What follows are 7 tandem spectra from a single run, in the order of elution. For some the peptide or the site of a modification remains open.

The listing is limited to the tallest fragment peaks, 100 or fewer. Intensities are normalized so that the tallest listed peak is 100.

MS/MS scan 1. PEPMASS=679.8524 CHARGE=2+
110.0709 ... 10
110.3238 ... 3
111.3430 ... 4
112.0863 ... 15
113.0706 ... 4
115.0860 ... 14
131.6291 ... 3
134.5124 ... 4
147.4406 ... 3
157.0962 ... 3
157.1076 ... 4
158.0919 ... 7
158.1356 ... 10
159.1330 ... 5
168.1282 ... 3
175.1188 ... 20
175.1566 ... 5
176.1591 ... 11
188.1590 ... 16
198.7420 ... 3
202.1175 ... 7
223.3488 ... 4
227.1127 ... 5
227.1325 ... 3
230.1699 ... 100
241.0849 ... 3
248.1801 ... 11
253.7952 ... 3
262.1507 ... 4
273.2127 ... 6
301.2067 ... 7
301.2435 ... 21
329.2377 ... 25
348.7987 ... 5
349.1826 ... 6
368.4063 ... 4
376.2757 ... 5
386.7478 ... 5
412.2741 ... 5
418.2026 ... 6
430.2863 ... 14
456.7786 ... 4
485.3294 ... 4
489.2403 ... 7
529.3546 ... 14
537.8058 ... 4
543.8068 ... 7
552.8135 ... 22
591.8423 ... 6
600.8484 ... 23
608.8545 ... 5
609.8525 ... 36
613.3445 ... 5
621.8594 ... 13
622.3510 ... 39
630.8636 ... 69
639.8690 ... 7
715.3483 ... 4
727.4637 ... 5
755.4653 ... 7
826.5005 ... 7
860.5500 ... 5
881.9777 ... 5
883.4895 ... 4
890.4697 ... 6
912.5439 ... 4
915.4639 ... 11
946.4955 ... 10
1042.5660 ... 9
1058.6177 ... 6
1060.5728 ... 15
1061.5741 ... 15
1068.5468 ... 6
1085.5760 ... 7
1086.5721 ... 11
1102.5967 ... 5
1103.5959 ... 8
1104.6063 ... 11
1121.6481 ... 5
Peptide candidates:
#1 [TMT6plex]-VTVSRAS[Phospho]SSR	highly likely, 95%
Chemical formula: C49[13C]4H97N17[15N]O21P
Calculated mass: 1357.6918 Da
Error: -1.1 ppm
Share of listed intensity explained: 43%
Cleavages seen: 7 of 9
Source protein: Lamin-B1 (LMNB1, P20700)
Interpreted peaks:
175.12: y1
262.15: y2
349.18: y3
329.24: b1
430.29: b2
529.35: b3
386.75: b5^2
157.11: y1-H2O
158.09: y1-NH3
418.20: y4-H3PO4
489.24: y5-H3PO4
412.27: b2-H2O
755.47: b5-NH3
826.50: b6-NH3
912.54: b7-H3PO4
456.78: b7-H3PO4^2
543.81: b9-H3PO4^2
301.24: a1
630.86: precursor-H3PO4^2
112.09: Imm-R-NH3
230.17: tag ion

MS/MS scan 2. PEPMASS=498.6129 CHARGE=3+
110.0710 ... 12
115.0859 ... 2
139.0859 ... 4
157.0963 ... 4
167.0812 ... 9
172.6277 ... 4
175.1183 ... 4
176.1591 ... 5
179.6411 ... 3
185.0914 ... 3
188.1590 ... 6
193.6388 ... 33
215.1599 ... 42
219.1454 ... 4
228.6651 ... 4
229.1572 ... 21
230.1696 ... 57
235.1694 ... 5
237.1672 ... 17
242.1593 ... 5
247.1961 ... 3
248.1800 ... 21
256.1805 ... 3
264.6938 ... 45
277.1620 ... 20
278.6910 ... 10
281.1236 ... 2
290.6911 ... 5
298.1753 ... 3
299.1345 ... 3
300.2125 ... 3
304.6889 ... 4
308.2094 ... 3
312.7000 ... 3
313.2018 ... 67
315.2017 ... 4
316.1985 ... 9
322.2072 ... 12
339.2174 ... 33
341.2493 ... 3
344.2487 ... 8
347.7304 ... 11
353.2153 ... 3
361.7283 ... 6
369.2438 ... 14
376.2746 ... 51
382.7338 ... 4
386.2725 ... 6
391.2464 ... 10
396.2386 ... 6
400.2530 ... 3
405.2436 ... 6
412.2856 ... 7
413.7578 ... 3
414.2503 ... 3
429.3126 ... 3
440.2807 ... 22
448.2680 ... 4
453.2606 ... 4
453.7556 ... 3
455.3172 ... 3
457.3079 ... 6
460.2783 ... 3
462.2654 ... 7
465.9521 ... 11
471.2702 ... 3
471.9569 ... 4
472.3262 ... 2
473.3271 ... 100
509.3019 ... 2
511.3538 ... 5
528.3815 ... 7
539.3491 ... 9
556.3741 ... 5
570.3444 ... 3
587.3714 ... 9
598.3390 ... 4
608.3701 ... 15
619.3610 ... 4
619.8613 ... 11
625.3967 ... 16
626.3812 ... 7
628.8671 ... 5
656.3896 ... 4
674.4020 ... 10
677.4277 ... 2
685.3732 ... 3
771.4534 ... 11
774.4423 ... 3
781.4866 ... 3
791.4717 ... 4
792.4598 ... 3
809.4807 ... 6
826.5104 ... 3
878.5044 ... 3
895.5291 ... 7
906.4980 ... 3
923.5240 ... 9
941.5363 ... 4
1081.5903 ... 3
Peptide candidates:
#1 [TMT6plex]-RAVS[Phospho]PSNPK[TMT6plex]	almost certain, 99%
Chemical formula: C56[13C]8H111N16[15N]2O20P
Calculated mass: 1492.8169 Da
Error: -0.0 ppm
Share of listed intensity explained: 53%
Cleavages seen: 8 of 8
Source protein: Ensconsin (MAP7, Q14244)
Interpreted peaks:
376.27: y1
473.33: y2
237.17: y2^2
587.37: y3
674.40: y4
771.45: y5
386.27: b1
193.64: b1^2
457.31: b2
229.16: b2^2
556.37: b3
278.69: b3^2
455.32: y2-H2O
570.34: y3-NH3
656.39: y4-H2O
440.28: b2-NH3
539.35: b3-NH3
625.40: b4-H3PO4
313.20: b4-H3PO4^2
361.73: b5-H3PO4^2
809.48: b6-H3PO4
405.24: b6-H3PO4^2
923.52: b7-H3PO4
462.27: b7-H3PO4^2
429.31: a2
528.38: a3
465.95: precursor-H3PO4^3
157.10: internal PS-CO
167.08: internal PS-H2O
185.09: internal PS
281.12: internal PSN-H2O
299.13: internal PSN
230.17: tag ion

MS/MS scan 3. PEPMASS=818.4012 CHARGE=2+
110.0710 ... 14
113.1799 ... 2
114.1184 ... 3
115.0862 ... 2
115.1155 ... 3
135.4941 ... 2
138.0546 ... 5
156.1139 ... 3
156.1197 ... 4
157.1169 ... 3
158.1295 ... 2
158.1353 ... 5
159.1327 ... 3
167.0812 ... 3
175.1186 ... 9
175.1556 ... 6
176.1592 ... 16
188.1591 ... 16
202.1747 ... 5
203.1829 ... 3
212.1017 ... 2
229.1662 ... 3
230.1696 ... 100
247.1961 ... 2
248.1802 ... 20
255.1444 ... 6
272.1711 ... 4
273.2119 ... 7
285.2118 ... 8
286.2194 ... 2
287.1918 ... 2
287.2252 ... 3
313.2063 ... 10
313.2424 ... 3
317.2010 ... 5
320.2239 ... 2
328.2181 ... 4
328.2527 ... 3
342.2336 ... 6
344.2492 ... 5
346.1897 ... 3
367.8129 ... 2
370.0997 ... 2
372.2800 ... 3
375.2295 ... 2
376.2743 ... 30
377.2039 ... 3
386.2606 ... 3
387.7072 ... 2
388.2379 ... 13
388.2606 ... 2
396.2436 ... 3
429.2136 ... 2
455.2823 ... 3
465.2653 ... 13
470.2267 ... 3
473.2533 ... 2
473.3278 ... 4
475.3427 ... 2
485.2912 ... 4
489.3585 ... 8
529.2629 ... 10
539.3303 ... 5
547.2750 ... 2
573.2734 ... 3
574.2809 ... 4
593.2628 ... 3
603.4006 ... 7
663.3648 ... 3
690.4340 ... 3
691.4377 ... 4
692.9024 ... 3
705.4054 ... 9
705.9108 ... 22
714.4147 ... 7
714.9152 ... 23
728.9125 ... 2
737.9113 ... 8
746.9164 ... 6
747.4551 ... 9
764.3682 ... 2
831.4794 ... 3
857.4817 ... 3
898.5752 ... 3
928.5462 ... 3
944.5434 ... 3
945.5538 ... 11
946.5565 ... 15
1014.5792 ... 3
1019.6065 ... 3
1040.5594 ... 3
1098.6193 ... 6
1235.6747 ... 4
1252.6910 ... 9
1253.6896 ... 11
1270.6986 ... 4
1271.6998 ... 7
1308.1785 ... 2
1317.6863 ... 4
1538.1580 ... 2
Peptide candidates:
#1 [TMT6plex]-M[Oxidation]M[Oxidation]S[Phospho]PTGSNLK[TMT6plex]	highly likely, 90%
Chemical formula: C59[13C]8H117N14[15N]2O24PS2
Calculated mass: 1634.7815 Da
Error: +3.9 ppm
Share of listed intensity explained: 28%
Cleavages seen: 7 of 9
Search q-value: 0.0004
Source protein: Zinc finger FYVE domain-containing protein 16 (ZFYVE16, Q7Z3T8)
Interpreted peaks:
376.27: y1
489.36: y2
603.40: y3
690.43: y4
747.46: y5
945.55: y7
377.20: b1
831.48: y6-NH3
1014.58: y8-H3PO4
593.26: b3-H3PO4
230.17: tag ion

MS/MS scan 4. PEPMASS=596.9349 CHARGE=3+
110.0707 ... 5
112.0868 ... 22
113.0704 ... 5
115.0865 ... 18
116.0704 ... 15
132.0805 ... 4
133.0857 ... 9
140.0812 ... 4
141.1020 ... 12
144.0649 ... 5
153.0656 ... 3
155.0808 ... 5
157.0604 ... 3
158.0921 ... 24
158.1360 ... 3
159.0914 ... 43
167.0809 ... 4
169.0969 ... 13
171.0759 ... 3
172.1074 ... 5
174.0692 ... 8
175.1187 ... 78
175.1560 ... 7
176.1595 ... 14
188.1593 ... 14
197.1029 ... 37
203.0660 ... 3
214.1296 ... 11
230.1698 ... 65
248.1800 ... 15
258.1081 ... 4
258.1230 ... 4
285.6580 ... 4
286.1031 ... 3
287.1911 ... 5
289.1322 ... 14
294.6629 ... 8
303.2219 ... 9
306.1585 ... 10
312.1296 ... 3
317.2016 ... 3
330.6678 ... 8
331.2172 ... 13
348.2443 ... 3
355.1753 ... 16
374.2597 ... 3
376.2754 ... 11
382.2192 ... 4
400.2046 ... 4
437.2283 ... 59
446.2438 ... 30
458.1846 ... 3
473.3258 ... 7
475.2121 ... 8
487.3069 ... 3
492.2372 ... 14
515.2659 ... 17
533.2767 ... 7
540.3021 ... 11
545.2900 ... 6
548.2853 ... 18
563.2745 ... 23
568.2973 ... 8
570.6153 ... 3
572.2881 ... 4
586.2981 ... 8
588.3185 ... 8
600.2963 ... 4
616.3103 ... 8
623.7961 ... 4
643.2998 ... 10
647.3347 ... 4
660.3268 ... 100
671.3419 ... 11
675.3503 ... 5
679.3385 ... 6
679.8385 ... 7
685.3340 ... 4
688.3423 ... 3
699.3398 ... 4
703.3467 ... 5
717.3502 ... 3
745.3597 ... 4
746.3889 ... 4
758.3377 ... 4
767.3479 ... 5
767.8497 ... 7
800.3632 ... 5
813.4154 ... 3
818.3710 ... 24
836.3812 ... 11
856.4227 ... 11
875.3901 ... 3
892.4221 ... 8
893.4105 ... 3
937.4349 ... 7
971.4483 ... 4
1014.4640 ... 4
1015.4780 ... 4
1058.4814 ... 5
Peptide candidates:
#1 [TMT6plex]-TDST[Phospho]SDGRPAWMR	more likely than not, 65%
#2 [TMT6plex]-TDS[Phospho]TSDGRPAWMR	less likely, 20%
#3 [TMT6plex]-TDSTS[Phospho]DGRPAWMR	less likely, 15%
Source protein: Cytoplasmic dynein 1 heavy chain 1 (DYNC1H1, Q14204)
Interpreted peaks for the first candidate:
175.12: y1
306.16: y2
492.24: y3
563.27: y4
660.33: y5
330.67: y5^2
437.23: y7^2
331.22: b1
446.24: b2
533.28: b3
158.09: y1-NH3
289.13: y2-NH3
475.21: y3-NH3
643.30: y5-NH3
400.20: y6-NH3^2
856.42: y7-NH3
971.45: y8-NH3
1058.48: y9-NH3
515.27: b3-H2O
616.31: b4-H3PO4
703.35: b5-H3PO4
818.37: b6-H3PO4
875.39: b7-H3PO4
600.30: b10-H3PO4^2
303.22: a1
141.10: internal PA-CO
169.10: internal PA
203.07: internal DS
214.13: internal GR
258.12: internal AW
355.18: internal PAW
382.22: internal GRPA
112.09: Imm-R-NH3
159.09: Imm-W
230.17: tag ion

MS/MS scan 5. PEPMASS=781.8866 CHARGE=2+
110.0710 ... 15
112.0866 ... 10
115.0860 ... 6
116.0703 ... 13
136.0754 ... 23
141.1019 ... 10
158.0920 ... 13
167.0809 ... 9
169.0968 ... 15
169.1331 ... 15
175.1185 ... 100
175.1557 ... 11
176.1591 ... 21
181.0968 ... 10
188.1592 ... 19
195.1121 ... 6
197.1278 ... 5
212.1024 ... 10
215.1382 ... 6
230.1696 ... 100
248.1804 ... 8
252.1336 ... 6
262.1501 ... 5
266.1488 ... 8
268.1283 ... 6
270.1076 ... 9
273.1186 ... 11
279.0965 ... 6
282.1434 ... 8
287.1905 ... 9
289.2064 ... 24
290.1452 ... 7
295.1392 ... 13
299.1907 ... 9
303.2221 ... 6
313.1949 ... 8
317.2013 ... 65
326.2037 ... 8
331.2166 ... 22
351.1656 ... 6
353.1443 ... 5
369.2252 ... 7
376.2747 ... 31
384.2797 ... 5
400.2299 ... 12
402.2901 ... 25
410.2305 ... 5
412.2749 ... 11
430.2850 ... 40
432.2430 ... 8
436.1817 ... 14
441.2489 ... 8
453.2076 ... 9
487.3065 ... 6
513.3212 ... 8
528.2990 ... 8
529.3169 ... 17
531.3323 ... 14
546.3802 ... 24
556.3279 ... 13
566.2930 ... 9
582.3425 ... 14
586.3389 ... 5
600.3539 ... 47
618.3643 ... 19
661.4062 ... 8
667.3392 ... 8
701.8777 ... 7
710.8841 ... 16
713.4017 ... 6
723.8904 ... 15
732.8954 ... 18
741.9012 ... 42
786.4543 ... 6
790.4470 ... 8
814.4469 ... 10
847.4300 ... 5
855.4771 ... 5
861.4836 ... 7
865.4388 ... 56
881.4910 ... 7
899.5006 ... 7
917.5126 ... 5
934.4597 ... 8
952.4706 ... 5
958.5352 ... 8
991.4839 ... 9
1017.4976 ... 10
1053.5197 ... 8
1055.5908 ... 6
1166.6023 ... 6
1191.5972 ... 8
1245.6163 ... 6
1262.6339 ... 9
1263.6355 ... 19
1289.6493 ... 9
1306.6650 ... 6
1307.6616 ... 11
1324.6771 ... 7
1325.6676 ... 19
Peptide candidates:
#1 [TMT6plex]-SITS[Phospho]PTTLYDR	highly likely, 95%
Chemical formula: C62[13C]4H109N15[15N]O25P
Calculated mass: 1561.7592 Da
Error: -0.3 ppm
Share of listed intensity explained: 45%
Cleavages seen: 9 of 10
Source protein: Retinoblastoma-like protein 2 (RBL2, Q08999)
Interpreted peaks:
175.12: y1
290.15: y2
453.21: y3
566.29: y4
667.34: y5
865.44: y7
317.20: b1
430.29: b2
531.33: b3
158.09: y1-NH3
273.12: y2-NH3
436.18: y3-NH3
847.43: y7-H2O
934.46: y8-H3PO4
412.27: b2-H2O
513.32: b3-H2O
600.35: b4-H3PO4
899.50: b7-H3PO4
289.21: a1
402.29: a2
732.90: precursor-H3PO4^2
112.09: Imm-R-NH3
136.08: Imm-Y
230.17: tag ion

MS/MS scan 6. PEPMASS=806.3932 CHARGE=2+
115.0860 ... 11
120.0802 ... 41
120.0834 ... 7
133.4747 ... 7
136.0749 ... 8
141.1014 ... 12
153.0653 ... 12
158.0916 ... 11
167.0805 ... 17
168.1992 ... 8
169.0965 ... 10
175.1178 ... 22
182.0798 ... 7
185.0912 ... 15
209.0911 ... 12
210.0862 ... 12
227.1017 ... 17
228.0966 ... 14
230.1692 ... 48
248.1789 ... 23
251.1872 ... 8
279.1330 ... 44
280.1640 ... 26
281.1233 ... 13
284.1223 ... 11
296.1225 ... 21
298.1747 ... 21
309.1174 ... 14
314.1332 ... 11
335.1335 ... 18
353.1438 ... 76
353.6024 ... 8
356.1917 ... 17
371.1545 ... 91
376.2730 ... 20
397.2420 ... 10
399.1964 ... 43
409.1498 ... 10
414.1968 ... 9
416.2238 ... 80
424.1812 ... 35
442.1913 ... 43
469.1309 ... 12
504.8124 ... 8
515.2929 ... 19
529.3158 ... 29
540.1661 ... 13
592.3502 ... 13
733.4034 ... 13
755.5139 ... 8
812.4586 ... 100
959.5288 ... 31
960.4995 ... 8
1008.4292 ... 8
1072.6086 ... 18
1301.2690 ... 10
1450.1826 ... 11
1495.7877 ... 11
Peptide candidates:
#1 [Acetyl]-TTS[Phospho]GALFPSLVPGSR	about even, 55%
#2 [Acetyl]-TT[Phospho]SGALFPSLVPGSR	less likely, 30%
#3 [Acetyl]-T[Phospho]TSGALFPSLVPGSR	less likely, 15%
Source protein: Proteasomal ubiquitin receptor ADRM1 (ADRM1, Q16186)
Interpreted peaks for the first candidate:
175.12: y1
416.22: y4
515.29: y5
812.46: y8
959.53: y9
1072.61: y10
469.13: b4
540.17: b5
158.09: y1-NH3
399.20: y4-NH3
227.10: b2-H2O
314.13: b3-H3PO4
371.15: b4-H3PO4
442.19: b5-H3PO4
167.08: internal PS-H2O
185.09: internal PS
280.16: internal PSL-H2O
298.17: internal PSL
397.24: internal PSLV
120.08: Imm-F

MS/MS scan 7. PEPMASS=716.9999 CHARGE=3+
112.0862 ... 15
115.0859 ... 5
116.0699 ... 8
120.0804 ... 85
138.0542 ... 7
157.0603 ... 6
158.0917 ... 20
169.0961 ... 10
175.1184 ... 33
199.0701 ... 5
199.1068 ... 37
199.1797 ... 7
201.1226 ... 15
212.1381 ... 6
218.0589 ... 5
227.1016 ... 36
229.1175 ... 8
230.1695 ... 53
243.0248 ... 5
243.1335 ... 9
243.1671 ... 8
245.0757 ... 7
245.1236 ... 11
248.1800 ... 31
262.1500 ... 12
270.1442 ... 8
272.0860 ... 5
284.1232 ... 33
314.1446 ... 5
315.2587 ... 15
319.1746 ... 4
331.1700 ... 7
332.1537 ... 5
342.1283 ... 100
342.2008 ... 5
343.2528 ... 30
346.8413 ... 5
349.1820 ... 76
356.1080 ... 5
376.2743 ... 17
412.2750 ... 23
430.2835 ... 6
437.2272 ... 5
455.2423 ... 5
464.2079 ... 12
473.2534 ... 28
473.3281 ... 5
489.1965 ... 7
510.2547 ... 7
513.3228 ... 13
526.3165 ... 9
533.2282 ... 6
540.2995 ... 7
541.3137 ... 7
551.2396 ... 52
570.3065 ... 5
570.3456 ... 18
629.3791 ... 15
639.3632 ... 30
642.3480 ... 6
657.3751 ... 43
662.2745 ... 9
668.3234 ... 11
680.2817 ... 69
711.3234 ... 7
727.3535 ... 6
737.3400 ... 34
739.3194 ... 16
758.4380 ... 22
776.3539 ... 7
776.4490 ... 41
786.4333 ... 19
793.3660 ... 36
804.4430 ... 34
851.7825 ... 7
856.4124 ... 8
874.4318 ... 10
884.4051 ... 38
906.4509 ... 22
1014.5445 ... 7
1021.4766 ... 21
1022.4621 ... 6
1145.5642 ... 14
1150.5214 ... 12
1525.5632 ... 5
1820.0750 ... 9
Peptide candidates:
#1 [TMT6plex]-LST[Phospho]GSFPEDLLESDSSR	about even, 50%
#2 [TMT6plex]-LS[Phospho]TGSFPEDLLESDSSR	about even, 50%
Source protein: Rho guanine nucleotide exchange factor 11 (ARHGEF11, O15085)
Interpreted peaks for the first candidate:
175.12: y1
262.15: y2
349.18: y3
464.21: y4
551.24: y5
680.28: y6
793.37: y7
906.45: y8
1021.48: y9
1150.52: y10
343.25: b1
430.28: b2
668.32: b4
158.09: y1-NH3
245.12: y2-NH3
331.17: y3-H2O
332.15: y3-NH3
533.23: y5-H2O
662.27: y6-H2O
412.28: b2-H2O
513.32: b3-H3PO4
570.35: b4-H3PO4
657.38: b5-H3PO4
737.34: b5-H2O
804.44: b6-H3PO4
884.41: b6-H2O
1145.56: b9-H3PO4
315.26: a1
711.32: precursor-NH3^3
199.11: internal PE-CO
201.12: internal DL-CO
227.10: internal PE
229.12: internal DL
243.13: internal LE
245.08: internal ED
342.13: internal PED
342.20: internal DLL
489.20: internal FPED
112.09: Imm-R-NH3
120.08: Imm-F
230.17: tag ion

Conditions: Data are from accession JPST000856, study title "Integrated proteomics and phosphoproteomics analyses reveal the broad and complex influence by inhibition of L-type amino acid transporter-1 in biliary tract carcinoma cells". Sample: Homo sapiens. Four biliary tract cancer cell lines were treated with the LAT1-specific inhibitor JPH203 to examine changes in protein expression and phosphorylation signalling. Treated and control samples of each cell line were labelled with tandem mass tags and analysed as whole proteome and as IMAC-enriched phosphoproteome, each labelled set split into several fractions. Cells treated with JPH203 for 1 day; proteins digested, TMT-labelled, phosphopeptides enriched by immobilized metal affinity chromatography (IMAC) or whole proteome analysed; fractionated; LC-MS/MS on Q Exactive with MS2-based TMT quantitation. Sample conditions: strain: KKU-100; material: biliary tract cancer cells; extract: IMAC phosphopeptide enrichment. The enzyme used for digestion was trypsin. Analysis was carried out on Q Exactive.